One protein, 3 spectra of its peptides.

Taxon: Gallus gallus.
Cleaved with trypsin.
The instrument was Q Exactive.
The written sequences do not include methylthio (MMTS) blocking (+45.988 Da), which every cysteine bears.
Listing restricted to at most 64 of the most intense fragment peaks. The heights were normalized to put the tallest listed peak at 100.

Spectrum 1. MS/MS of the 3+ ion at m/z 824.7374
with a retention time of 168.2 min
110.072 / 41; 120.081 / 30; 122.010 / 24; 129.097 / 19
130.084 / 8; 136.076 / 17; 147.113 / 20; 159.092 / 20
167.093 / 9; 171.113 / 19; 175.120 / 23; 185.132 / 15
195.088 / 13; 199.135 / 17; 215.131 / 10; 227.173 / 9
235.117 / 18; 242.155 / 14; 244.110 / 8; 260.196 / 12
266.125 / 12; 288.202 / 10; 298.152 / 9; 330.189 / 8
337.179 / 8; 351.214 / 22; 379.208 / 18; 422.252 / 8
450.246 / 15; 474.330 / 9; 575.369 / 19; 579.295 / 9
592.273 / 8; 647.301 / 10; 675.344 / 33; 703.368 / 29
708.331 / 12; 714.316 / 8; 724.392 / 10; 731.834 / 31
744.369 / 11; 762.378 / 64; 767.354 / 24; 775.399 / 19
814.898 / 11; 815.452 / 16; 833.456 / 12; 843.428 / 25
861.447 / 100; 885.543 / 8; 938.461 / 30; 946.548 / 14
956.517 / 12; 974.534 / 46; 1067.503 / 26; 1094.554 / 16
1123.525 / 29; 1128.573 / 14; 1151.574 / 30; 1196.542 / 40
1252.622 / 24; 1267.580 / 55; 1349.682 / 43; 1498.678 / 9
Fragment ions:
110.072  imm(H)
130.084  y1-NH3
147.113  y1
171.113  internal LG
235.117  b2
260.196  y2
330.189  b3-H2O
474.330  y4
575.369  y5
592.273  b5
675.344  y12²⁺
744.369  b7-H2O
762.378  b7
833.456  a8
843.428  b8-H2O
861.447  b8
956.517  b9-H2O
974.534  b9
1094.554  y9
1123.525  b10
1151.574  y10
1252.622  y11
1349.682  y12
1498.678  y13
Best match: HPLDELGVLCPTGCELQTTLLK 0.99
Apparently also in the isolation window: IAGHAEEYGAETLER (2+, m/z 823.39): y1 175.120, b4 379.208, b5 450.246, b7 708.331, y7 775.399, y8 938.461, y9 1067.503, y10 1196.542, y11 1267.580

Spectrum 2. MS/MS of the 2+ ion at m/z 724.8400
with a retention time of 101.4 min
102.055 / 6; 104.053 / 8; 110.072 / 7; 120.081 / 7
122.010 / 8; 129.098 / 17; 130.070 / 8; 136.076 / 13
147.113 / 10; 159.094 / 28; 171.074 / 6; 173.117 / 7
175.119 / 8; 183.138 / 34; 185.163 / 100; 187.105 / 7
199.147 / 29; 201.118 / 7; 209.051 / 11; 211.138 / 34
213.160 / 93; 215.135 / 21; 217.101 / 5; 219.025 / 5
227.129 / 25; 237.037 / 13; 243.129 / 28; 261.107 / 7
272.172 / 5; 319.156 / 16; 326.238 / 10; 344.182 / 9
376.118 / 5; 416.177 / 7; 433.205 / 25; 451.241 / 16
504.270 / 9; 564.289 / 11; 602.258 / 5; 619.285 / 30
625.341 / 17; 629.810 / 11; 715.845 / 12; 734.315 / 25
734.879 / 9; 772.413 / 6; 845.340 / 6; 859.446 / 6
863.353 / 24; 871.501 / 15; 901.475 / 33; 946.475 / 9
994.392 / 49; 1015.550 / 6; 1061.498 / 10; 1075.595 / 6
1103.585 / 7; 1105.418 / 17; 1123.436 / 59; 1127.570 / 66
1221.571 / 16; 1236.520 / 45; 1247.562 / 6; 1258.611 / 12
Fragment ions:
102.055  imm(E)
104.053  imm(M)
147.113  y1
159.094  imm(W)
185.163  a2
213.160  b2
319.156  y3
376.118  internal MED
416.177  y4-NH3
433.205  y4
602.258  y5-NH3
619.285  y5
715.845  precursor-H2O²⁺
734.315  y6
845.340  y7-H2O
863.353  y7
994.392  y8
1105.418  y9-H2O
1123.436  y9
1236.520  y10
Best match: VLIEMEDWNGDK 0.99

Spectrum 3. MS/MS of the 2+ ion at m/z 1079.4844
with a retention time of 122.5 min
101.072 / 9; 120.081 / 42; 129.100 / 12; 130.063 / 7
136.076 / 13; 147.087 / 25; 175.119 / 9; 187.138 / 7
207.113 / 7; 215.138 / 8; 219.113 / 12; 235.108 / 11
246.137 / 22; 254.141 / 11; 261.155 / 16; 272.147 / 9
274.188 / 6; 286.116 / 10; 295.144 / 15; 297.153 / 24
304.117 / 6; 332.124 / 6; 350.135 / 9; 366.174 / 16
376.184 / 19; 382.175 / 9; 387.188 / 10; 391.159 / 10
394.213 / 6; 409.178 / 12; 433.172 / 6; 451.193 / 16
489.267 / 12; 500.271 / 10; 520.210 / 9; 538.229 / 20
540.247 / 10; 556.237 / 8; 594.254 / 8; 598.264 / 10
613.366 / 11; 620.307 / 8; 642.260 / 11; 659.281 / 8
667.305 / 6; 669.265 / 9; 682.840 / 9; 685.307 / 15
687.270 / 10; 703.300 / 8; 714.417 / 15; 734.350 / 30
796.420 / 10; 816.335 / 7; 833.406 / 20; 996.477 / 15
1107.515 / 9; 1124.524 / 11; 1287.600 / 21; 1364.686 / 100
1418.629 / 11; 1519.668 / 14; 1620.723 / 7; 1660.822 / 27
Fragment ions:
101.072  imm(Q)
120.081  imm(F)
129.100  y1-H2O
136.076  imm(Y)
207.113  a2
235.108  b2
261.155  y2
332.124  b3-H2O
350.135  b3
376.184  y3
433.172  b4-H2O
489.267  y4
520.210  b5-H2O
620.307  y5
734.350  y6
833.406  y7
996.477  y8
1107.515  y9-NH3
1124.524  y9
1287.600  y10
1418.629  y11
1519.668  y12
1620.723  y13
Best match: FSDTSTTMYQYVNMIDNK 0.90

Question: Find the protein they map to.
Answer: Fibrinogen beta chain (FGB, Q02020).

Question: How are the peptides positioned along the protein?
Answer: HPLDELGVLCPTGCELQTTLLK (71-92), FSDTSTTMYQYVNMIDNK (111-128), VLIEMEDWNGDK (313-324).

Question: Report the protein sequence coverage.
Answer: Coverage = 52/463 residues = 11%.